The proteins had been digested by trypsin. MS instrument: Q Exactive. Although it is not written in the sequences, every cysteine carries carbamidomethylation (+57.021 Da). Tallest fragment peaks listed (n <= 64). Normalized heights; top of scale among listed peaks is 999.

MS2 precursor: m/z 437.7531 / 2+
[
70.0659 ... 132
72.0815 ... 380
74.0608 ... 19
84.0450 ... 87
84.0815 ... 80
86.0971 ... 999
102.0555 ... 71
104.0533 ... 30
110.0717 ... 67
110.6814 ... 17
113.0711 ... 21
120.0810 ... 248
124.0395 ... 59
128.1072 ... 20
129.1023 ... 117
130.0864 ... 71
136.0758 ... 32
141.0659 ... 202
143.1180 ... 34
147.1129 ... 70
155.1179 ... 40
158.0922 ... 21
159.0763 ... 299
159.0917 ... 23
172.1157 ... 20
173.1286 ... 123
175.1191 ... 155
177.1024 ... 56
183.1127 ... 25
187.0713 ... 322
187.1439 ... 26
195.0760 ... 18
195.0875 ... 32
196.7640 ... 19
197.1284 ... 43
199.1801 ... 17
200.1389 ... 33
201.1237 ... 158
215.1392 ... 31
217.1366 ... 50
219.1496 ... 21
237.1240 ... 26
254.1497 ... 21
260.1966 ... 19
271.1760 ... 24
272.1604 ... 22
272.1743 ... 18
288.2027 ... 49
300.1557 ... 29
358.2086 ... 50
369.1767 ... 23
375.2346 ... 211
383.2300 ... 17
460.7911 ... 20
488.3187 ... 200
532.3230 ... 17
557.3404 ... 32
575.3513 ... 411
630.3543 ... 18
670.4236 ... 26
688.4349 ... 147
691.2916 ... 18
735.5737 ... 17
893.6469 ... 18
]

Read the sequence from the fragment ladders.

With a charge of 2+, the precursor at m/z 437.7531 amounts to 873.492 Da as a neutral molecule.

In the y series, reading runs from the C-terminus and begins at water plus a proton (19.018):
y1 175.1191: +156.1013 = R
y2 288.2027: +113.0836 = L/I
y3 375.2346: +87.0319 = S
y4 488.3187: +113.0841 = L/I
y5 575.3513: +87.0326 = S
y6 688.4349: +113.0836 = L/I
End of the y ladder to MH+: 186.06 = possibly W, or A + D, or E + G (order not shown)

Reading from the N-terminal end, the b series starts at a proton (1.007):
b? 187.0713: +186.0640 = possibly W, or A + D, or E + G (order not shown)
b? 300.1557: +113.0844 = L/I

Combined: <186.0640>LSLSLR. These steps give only the mass of each gap. Each L may be isoleucine.

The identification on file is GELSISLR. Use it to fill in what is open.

The gap of 186.0640 is GE, calculated 186.064.
Calculated mass 873.492 Da; observed 873.492 Da.

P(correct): 99%
Peak labels: imm(E-H2O) 84.0450; imm(L/I) 86.0971; imm(E) 102.0555; y1-NH3 158.0922; a2 159.0763; int(LS-CO) 173.1286; y1 175.1191; int(LS-H2O) 183.1127; b2 187.0713; int(LS) 201.1237; y2-NH3 271.1760; a3 272.1604; y2 288.2027; b3 300.1557; y3-NH3 358.2086; b4-H2O 369.1767; y3 375.2346; y4 488.3187; y5-H2O 557.3404; y5 575.3513; y6-H2O 670.4236; y6 688.4349